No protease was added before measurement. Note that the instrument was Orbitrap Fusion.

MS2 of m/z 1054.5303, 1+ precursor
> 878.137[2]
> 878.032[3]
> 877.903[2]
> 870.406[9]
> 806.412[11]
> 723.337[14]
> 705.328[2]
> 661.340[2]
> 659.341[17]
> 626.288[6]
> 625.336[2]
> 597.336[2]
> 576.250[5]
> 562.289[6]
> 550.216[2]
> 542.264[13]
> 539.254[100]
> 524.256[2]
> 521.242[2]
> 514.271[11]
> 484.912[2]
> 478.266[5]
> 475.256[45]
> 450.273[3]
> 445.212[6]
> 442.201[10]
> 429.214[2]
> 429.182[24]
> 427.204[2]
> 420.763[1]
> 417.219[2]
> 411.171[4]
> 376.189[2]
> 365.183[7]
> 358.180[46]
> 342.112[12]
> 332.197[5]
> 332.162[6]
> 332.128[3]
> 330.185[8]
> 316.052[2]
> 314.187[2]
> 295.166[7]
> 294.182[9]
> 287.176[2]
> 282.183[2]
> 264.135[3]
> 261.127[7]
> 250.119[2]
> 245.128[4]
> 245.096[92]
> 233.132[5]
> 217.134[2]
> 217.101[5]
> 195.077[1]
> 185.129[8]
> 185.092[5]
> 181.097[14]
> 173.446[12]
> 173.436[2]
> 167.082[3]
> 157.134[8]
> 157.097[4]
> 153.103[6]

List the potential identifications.
* AIFPSPM[Oxidation]LY (near certain, 99%)

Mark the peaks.
m/z 295.166: y2
m/z 442.201: y3
m/z 539.254: y4
m/z 626.288: y5
m/z 723.337: y6
m/z 870.406: y7
m/z 185.129: b2
m/z 332.197: b3
m/z 475.256: y4-CH4SO
m/z 521.242: y4-H2O
m/z 562.289: y5-CH4SO
m/z 659.341: y6-CH4SO
m/z 705.328: y6-H2O
m/z 806.412: y7-CH4SO
m/z 157.134: a2
m/z 332.128: int(SPM[Oxidation])
m/z 332.162: int(FPS)
m/z 358.180: int(PM[Oxidation]L)
m/z 429.182: int(PSPM[Oxidation])
m/z 429.214: int(FPSP)
m/z 445.212: int(SPM[Oxidation]L)
m/z 542.264: int(PSPM[Oxidation]L)

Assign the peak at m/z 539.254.
The peak at m/z 539.254 is assigned to y4, which represents the last 4 residues (PMLY), charge 1+.

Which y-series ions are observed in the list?
y2, y3, y4, y5, y6 and y7.